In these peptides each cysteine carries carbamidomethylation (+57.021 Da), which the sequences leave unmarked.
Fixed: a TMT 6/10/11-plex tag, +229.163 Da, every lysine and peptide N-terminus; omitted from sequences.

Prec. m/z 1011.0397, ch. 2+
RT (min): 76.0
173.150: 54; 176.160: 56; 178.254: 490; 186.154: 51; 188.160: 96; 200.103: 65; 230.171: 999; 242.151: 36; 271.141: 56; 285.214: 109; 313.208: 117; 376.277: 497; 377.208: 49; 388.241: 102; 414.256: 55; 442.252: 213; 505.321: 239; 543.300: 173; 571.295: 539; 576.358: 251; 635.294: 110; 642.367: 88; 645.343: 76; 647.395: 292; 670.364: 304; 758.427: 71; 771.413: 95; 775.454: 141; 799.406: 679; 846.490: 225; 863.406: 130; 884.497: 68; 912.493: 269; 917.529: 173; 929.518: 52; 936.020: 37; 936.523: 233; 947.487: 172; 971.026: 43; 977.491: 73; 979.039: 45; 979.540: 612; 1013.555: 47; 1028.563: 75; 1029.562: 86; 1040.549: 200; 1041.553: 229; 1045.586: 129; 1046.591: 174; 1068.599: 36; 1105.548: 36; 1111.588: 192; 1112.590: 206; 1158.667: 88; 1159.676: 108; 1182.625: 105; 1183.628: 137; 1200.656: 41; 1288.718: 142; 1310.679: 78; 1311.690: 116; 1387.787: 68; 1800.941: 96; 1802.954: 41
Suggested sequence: M(+15.99)EEVEIQAAQAAEK [very high, 99%]
PTMs: oxidation on M1 | Backbone bonds with an ion: 11 of 13 | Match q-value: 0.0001 | Protein: ATP-dependent protease ATPase subunit HslU (hslU, B8FRG8) | Protein positions: 116-129 | Protein's organism: Desulfitobacterium hafniense
Identified fragments:
230.171: whole tag
799.406: b5-CH4SO
571.295: b3-CH4SO
376.277: y1
670.364: b4-CH4SO
647.395: y4
912.493: b6-CH4SO
576.358: y3
505.321: y2
1041.553: b7-CH4SO M+1
846.490: y6
442.252: b2-CH4SO
1112.590: b8-CH4SO M+1
1040.549: b7-CH4SO
1111.588: b8-CH4SO
917.529: y7
775.454: y5
1183.628: b9-CH4SO M+1
863.406: b5
1045.586: y8
1311.690: b10-CH4SO M+1
635.294: b3
1159.676: y9 M+1
1182.625: b9-CH4SO
1158.667: y9
1029.562: y8-NH3 M+1
1310.679: b10-CH4SO
1028.563: y8-NH3
271.141: QAA internal
377.208: b1
979.039: prec-CH4SO^2+

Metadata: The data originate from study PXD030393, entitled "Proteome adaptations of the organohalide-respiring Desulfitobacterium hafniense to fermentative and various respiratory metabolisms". organism=Desulfitobacterium hafniense DCB-2. Experimental condition: strain: DCB-2; material: cells; extract: OFF-Gel peptide fraction; fraction: 01. The proteins were cleaved with trypsin. The peptide ions were fragmented by HCD; the mass spectrometer was Orbitrap Fusion Lumos.